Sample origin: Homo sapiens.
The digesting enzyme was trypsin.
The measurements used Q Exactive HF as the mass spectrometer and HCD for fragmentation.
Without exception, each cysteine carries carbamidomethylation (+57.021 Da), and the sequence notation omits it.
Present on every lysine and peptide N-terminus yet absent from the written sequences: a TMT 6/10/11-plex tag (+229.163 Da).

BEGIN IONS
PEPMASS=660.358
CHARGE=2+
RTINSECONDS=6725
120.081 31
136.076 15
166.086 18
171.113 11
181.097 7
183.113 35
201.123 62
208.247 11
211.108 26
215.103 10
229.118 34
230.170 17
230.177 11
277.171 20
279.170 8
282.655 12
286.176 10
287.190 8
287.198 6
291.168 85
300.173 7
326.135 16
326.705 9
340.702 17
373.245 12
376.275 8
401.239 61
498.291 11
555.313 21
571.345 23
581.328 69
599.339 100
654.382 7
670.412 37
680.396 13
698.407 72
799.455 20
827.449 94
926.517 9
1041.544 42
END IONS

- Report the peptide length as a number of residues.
  It has 10 residues.

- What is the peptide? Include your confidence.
  1) GNPTVEVDLF, 99%

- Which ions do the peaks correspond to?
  [(166.086, "y1"), (279.170, "y2"), (287.190, "b1"), (401.239, "b2"), (498.291, "b3"), (599.339, "b4"), (698.407, "b5"), (827.449, "b6"), (926.517, "b7"), (1041.544, "b8"), (581.328, "b4-H2O"), (680.396, "b5-H2O"), (373.245, "a2"), (571.345, "a4"), (670.412, "a5"), (799.455, "a6"), (183.113, "TV-H2O internal"), (201.123, "TV internal"), (211.108, "VE-H2O internal"), (215.103, "VD internal"), (229.118, "VE internal"), (120.081, "immonium F"), (230.170, "tag ion")]

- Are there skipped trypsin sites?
  None were missed.